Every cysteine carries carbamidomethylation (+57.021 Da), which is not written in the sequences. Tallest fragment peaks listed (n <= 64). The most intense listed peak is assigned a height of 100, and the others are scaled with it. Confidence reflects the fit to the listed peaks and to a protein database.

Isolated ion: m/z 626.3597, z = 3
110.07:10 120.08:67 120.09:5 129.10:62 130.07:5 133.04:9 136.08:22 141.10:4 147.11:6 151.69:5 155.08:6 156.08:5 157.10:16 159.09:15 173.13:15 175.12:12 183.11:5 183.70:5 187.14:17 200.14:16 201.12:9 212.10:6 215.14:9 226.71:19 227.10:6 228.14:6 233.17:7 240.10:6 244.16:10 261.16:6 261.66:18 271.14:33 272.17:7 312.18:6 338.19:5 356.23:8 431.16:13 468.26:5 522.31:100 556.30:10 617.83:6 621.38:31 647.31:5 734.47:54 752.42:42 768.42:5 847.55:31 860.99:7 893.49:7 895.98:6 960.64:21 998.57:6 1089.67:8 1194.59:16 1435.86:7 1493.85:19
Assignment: GVNLFEQEIILVPIHR
Confidence in the match: confident, 99%
Precursor mass error: +0.1 ppm; Cleavages seen: 10 of 15; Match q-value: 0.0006; Source protein: Sentrin-specific protease 2 (SENP2, Q9HC62); Residues: 460-475
Fragment assignments: y1 (175.12) | y4 (522.31) | y4++ (261.66) | y5 (621.38) | y6 (734.47) | y7 (847.55) | y8 (960.64) | y9 (1089.67) | y12 (1493.85) | y14++ (860.99) | b2 (157.10) | b3 (271.14) | a2 (129.10) | int. LF-CO (233.17) | int. LF (261.16) | H immonium (110.07) | F immonium (120.08)

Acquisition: The origin of the sample is Homo sapiens. Sample details: material: cell lysate immunoprecipitate; genotype: USP20-Flag overexpression; treatment: control IgG pull-down. Proteins were proteolysed with trypsin. Recorded on Orbitrap Exploris 480. Where isotope peaks gave a fragment's charge, it was converted to its singly charged m/z.